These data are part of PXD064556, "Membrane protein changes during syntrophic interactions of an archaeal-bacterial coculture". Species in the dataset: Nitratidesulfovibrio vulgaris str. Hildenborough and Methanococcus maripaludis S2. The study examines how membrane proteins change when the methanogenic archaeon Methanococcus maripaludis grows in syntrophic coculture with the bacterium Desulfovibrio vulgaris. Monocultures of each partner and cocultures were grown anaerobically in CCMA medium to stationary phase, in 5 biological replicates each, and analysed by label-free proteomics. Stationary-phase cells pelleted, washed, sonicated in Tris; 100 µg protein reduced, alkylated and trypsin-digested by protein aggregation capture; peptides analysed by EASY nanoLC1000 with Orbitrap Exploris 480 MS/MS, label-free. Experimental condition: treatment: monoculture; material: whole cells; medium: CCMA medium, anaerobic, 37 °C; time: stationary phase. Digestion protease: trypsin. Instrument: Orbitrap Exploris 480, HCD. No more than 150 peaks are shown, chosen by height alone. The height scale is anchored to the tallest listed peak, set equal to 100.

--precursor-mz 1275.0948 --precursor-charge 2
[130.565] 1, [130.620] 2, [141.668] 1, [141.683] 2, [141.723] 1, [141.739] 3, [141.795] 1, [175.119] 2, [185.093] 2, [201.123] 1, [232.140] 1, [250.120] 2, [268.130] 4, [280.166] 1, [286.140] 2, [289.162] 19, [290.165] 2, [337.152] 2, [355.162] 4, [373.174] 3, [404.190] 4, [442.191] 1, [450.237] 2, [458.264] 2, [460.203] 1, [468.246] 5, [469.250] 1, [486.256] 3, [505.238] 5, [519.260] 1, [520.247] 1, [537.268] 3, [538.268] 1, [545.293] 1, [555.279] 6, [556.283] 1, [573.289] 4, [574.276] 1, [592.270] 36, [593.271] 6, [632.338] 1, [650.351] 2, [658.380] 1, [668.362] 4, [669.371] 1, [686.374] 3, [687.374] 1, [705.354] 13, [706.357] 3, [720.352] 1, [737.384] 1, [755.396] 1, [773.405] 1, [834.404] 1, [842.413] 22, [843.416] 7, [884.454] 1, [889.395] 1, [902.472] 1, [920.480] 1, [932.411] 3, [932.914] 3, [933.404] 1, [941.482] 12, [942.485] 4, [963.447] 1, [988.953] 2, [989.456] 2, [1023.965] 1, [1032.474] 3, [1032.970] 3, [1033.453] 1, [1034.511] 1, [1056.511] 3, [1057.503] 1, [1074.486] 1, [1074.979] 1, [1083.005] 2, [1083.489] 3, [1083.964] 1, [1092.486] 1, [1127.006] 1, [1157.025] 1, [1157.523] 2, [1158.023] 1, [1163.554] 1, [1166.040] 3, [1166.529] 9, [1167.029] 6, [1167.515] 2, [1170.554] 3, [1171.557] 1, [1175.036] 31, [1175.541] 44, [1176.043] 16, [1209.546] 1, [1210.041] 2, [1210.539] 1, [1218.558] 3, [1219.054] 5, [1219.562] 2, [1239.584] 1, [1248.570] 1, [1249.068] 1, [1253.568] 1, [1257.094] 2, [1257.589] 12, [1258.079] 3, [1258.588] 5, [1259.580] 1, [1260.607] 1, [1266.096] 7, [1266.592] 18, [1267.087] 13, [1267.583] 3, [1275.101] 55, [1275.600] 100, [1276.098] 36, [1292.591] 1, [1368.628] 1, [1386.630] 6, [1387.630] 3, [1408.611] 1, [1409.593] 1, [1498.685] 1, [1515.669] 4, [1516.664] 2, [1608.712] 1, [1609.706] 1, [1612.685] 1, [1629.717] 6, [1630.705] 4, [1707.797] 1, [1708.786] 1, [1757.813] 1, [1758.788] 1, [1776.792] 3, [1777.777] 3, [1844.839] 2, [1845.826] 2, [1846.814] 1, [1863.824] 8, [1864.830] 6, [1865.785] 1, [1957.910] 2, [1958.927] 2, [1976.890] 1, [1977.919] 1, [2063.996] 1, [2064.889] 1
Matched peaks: 175.119 = y1, 185.093 = int SP, 201.123 = b2, 232.140 = y2, 268.130 = int PST-H2O, 280.166 = b3-H2O, 286.140 = int PST, 289.162 = y3, 290.165 = y3 isotope, 373.174 = int SPST, 404.190 = y4, 458.264 = a5, 468.246 = b5-H2O, 469.250 = b5-H2O isotope, 486.256 = b5, 505.238 = y5, 545.293 = a6, 555.279 = b6-H2O, 556.283 = b6-H2O isotope, 573.289 = b6, 592.270 = y6, 593.271 = y6 isotope, 658.380 = a7, 668.362 = b7-H2O, 669.371 = b7-H2O isotope, 686.374 = b7, 687.374 = b7 isotope, 705.354 = y7, 706.357 = y7 isotope, 755.396 = b8-H2O, 773.405 = b8, 842.413 = y8, 843.416 = y8 isotope, 902.472 = b9-H2O, 920.480 = b9, 932.411 = y17++, 932.914 = y17++ isotope, 941.482 = y9, 942.485 = y9 isotope, 988.953 = y18++, 989.456 = y18++ isotope, 1023.965 = y19-NH3++, 1032.474 = y19++, 1032.970 = y19++ isotope, 1034.511 = b10, 1056.511 = y10, 1074.486 = y20-NH3++, 1074.979 = y20-NH3++ isotope, 1163.554 = b11, 1166.040 = y22-H2O++, 1166.529 = y22-NH3++, 1167.029 = y22-NH3++ isotope, 1170.554 = y11, 1171.557 = y11 isotope, 1175.036 = y22++, 1175.541 = y22++ isotope, 1176.043 = y22++ 2nd isotope, 1209.546 = y23-H2O++, 1210.041 = y23-NH3++, 1210.539 = y23-NH3++ isotope, 1218.558 = y23++, 1219.054 = y23++ isotope, 1219.562 = y23++ 2nd isotope, 1239.584 = y12-H2O, 1257.589 = y12, 1258.588 = y12 isotope, 1266.096 = prec-H2O++, 1266.592 = prec-NH3++, 1267.087 = prec-NH3++ isotope, 1267.583 = prec-NH3++ 2nd isotope, 1275.101 = prec++, 1275.600 = prec++ isotope, 1276.098 = prec++ 2nd isotope, 1368.628 = y13-H2O, 1386.630 = y13, 1387.630 = y13 isotope, 1515.669 = y14, 1516.664 = y14 isotope, 1608.712 = b15, 1609.706 = b15 isotope, 1612.685 = y15-NH3, 1629.717 = y15, 1776.792 = y16, 1844.839 = b17, 1863.824 = y17, 1864.830 = y17 isotope, 1957.910 = b18, 1958.927 = b18 isotope, 1976.890 = y18
Best candidate: LSPSTSISFNEESNDVHISTDGGR
Conf.: very strong
Also possible: nothing close
Monoisotopic mass: 2548.1678 Da; Mass error: +2.9 ppm; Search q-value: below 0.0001; Taxon: Methanococcus maripaludis; Order not fixed by the main ion series: P3-T5